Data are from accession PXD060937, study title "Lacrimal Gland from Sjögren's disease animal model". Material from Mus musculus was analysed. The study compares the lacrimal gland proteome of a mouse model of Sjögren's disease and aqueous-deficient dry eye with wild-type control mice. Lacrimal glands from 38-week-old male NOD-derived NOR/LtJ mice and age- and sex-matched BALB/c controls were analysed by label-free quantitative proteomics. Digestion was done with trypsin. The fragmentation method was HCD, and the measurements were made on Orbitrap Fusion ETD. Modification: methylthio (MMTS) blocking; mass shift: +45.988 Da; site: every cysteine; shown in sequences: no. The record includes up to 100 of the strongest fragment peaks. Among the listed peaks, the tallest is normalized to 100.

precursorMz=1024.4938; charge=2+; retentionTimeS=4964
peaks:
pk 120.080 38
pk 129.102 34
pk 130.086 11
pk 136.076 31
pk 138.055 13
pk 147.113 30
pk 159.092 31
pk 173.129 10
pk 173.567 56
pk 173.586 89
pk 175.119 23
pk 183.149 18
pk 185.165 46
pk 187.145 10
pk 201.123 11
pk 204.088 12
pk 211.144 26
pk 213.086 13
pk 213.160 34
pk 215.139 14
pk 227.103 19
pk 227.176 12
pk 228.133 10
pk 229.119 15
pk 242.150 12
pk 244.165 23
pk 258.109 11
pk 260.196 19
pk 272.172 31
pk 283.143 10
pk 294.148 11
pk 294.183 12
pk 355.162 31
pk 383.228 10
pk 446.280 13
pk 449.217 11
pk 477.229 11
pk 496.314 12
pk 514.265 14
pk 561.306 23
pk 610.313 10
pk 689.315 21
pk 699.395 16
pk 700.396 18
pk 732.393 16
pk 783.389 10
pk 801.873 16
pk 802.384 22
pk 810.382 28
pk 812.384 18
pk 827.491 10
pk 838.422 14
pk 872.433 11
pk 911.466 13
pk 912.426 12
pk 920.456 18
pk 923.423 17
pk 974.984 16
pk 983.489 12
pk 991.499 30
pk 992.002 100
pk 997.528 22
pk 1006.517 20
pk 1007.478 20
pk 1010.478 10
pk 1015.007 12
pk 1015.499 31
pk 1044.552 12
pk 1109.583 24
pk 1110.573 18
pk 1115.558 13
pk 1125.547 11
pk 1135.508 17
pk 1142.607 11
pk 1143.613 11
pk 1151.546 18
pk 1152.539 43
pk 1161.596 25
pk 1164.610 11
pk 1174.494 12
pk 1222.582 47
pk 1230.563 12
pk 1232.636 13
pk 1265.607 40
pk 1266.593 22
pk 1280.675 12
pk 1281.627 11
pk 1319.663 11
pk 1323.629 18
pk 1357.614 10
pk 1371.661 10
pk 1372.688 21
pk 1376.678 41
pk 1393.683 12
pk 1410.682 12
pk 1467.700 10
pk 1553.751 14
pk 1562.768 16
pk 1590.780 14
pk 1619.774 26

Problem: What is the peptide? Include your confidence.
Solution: VITDPEQLQTCNVDWLK
Certainty: firm
Competing matches: none

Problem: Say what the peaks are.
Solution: [(185.165, "a(2)"), (1152.539, "y(9)"), (1265.607, "y(10)"), (213.160, "b(2)"), (129.102, "y(1)-H2O"), (355.162, "int(PEQ)"), (159.092, "immonium W"), (1015.499, "precursor-H2O++"), (147.113, "y(1)"), (810.382, "y(13)++"), (1619.774, "y(13)"), (561.306, "y(4)"), (1006.517, "b(9)-H2O"), (260.196, "y(2)"), (923.423, "y(7)"), (1135.508, "y(9)-NH3"), (801.873, "y(13)-NH3++"), (514.265, "int(VDWL)"), (446.280, "y(3)"), (1393.683, "y(11)"), (130.086, "y(1)-NH3"), (783.389, "b(7)")]

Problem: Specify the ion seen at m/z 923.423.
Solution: m/z 923.423 is assigned as y(7), that is, the last 7 residues (CNVDWLK), charge 1+.

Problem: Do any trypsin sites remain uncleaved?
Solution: Zero missed sites.

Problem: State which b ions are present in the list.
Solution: b2 and b7.

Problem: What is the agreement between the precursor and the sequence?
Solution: m/z (calc) = 1024.4950; error = -1.2 ppm.